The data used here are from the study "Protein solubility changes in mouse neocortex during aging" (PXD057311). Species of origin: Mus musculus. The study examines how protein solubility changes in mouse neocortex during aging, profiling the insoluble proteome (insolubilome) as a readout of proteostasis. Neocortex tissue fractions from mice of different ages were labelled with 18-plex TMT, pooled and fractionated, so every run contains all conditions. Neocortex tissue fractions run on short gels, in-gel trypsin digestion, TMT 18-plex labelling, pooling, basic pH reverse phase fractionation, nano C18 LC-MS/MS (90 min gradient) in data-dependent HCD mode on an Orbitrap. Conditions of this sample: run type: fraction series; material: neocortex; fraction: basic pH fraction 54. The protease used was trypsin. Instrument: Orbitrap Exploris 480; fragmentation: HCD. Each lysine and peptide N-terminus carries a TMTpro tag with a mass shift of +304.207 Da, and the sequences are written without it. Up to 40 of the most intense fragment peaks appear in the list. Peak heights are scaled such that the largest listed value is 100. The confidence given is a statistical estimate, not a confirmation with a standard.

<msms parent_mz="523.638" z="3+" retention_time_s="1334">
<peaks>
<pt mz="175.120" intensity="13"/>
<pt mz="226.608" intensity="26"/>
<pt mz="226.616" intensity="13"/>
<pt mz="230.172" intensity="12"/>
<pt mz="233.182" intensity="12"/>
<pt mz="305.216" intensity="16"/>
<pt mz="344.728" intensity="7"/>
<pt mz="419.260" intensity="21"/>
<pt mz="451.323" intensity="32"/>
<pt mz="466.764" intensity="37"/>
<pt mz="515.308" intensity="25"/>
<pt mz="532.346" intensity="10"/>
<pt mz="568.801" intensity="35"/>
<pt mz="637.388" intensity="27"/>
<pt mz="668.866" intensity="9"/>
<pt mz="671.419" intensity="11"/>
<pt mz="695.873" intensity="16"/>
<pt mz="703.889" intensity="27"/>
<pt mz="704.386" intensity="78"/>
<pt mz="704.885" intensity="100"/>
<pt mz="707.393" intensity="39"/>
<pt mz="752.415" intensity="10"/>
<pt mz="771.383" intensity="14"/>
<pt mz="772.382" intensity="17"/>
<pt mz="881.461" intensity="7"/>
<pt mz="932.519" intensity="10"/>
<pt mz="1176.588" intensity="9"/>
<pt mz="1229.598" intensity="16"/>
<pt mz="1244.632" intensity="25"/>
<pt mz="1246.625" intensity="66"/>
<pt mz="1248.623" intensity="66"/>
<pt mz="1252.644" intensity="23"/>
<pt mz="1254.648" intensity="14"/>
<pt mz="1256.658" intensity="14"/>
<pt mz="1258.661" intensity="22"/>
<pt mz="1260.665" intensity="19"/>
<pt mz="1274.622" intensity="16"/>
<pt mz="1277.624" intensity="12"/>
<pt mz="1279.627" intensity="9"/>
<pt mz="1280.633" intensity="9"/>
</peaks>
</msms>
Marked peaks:
451.323  y1+ +K
637.388  y3+ +GE
752.415  y4+ +D
881.461  y5+ +E
419.260  b1+ +N
532.346  b2+ +L
344.728  b3++ +R
932.519  b5+ +ED
466.764  b5++
671.419  b3-NH3+
305.216  whole tag
Candidate sequences:
1. NLREDGEK (0.99)
Elemental formula: C54[13C]14H115N15[15N]4O22
Theoretical neutral mass: 1567.8815 Da
Explained intensity: 20%
Measured neutral mass: 1567.892 Da
Residues whose order the peaks leave open: G6-E7